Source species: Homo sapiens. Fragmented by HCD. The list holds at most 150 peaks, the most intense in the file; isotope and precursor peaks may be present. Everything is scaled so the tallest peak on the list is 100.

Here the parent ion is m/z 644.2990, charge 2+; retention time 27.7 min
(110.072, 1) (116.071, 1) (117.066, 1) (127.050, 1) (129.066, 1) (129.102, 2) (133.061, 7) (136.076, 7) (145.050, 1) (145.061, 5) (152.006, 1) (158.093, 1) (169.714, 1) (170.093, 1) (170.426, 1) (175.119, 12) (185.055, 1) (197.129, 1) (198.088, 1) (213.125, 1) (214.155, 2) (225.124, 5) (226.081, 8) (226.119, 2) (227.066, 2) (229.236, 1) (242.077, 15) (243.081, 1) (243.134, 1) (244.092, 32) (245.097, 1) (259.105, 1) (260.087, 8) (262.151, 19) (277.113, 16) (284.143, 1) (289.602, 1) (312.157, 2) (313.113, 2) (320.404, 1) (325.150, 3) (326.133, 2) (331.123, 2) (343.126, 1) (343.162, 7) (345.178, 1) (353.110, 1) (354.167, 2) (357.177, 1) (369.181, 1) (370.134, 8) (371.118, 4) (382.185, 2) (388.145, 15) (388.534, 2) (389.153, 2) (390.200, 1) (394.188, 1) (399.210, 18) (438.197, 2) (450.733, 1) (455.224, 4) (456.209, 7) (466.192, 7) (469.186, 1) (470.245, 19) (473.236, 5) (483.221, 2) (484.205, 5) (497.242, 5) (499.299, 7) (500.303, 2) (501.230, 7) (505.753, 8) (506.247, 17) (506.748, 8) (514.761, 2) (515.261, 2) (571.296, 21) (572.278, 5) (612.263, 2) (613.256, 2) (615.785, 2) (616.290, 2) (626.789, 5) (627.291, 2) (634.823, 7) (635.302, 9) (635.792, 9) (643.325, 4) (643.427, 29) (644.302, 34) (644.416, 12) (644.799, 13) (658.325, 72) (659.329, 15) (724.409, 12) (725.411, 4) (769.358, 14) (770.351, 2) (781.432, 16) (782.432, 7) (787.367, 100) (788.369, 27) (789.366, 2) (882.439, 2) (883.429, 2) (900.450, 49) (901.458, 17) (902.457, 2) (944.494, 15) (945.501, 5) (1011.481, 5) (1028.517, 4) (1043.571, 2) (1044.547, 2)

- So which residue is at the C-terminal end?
  R, arginine.

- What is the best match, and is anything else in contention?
  1) GSDQLESTAHSR - 99%

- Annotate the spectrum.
  y_1 at 175.119, y_2 at 262.151, y_3 at 399.210, y_4 at 470.245, y_5 at 571.296, y_6 at 658.325, y_7 at 787.367, y_7++ at 394.188, y_8 at 900.450, y_8++ at 450.733, y_9 at 1028.517, y_9++ at 514.761, y_10++ at 572.278, y_11++ at 615.785, b_2 at 145.061, b_3 at 260.087, b_4 at 388.145, b_5 at 501.230, y_1-NH3 at 158.093, y_3-NH3 at 382.185, y_7-H2O at 769.358, y_7-NH3 at 770.351, y_8-H2O at 882.439, y_8-NH3 at 883.429, y_9-NH3 at 1011.481, y_9-H2O++ at 505.753, y_9-NH3++ at 506.247, b_2-H2O at 127.050, b_3-H2O at 242.077, b_4-H2O at 370.134, b_4-NH3 at 371.118, b_5-H2O at 483.221, b_5-NH3 at 484.205, b_6-H2O at 612.263, b_6-NH3 at 613.256, a_2 at 117.066, a_5 at 473.236, precursor-H2O++ at 635.302, precursor-NH3++ at 635.792, precursor++ at 644.302, int. LE-H2O at 225.124, int. LE at 243.134, int. DQ at 244.092, int. SDQ-H2O at 313.113, int. SDQ at 331.123, int. DQL at 357.177, immonium H at 110.072, b_3-H2O isotope at 243.081, int. DQ isotope at 245.097, y_9-NH3++ isotope at 506.748, y_9++ isotope at 515.261, y_11++ isotope at 616.290, precursor++ isotope at 644.799, y_6 isotope at 659.329, y_7 isotope at 788.369, y_7 2nd isotope at 789.366, y_8 isotope at 901.458, y_8 2nd isotope at 902.457

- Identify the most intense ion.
  m/z 787.367 is y_7: the last 7 residues (ESTAHSR), charge 1+.

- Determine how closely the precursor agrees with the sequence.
  Calc. m/z 644.2998, error -1.3 ppm.